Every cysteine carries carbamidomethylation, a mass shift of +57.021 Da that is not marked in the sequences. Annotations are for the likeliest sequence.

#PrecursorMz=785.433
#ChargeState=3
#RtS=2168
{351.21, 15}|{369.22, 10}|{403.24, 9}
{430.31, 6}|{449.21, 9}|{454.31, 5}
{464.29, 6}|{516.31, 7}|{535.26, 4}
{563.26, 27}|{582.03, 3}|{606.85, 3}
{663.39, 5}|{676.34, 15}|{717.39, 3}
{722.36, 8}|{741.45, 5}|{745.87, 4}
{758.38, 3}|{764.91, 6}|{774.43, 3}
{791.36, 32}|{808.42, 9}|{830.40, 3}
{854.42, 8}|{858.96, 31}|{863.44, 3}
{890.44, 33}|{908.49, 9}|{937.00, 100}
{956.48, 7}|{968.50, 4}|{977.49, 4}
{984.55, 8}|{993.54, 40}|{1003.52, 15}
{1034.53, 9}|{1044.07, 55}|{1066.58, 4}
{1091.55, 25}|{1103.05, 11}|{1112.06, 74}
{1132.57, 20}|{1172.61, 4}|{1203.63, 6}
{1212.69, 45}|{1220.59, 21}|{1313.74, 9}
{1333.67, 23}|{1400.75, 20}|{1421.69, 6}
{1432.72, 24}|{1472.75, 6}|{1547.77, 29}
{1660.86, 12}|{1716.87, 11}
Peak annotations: 430.31 -> y4, 1212.69 -> y11, 606.85 -> y11++, 1313.74 -> y12 +T, 1400.75 -> y13 +S, 764.91 -> y15++ +GA, 808.42 -> y16++ +S, 1716.87 -> y17 +T, 858.96 -> y17++, 908.49 -> y18++ +V, 937.00 -> y19++ +G, 993.54 -> y20++ +I, 1044.07 -> y21++ +T, 369.22 -> b4, 984.55 -> y20-H2O++, 351.21 -> b4-H2O, 464.29 -> b5-H2O
Putative peptide: GPITIGVTSGASTPDKVVEDALVK - 90%
Modified residues: none; Elemental formula: C103H176N26O36; Matched intensity: 44%; Bond coverage: 11 of 23; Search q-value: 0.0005; Measured neutral mass: 2353.277 Da; Order taken from the database: G1-I3, G10-A11, P14-D20, A21-K24

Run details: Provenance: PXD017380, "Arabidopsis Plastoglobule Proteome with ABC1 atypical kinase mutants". Sample origin: Arabidopsis thaliana. Experimental condition: strain: Col-0; time: 2.5 weeks growth; medium: soil, 16 hour photoperiod. Peptides were produced with trypsin as the protease. The peptides were measured on Q Exactive.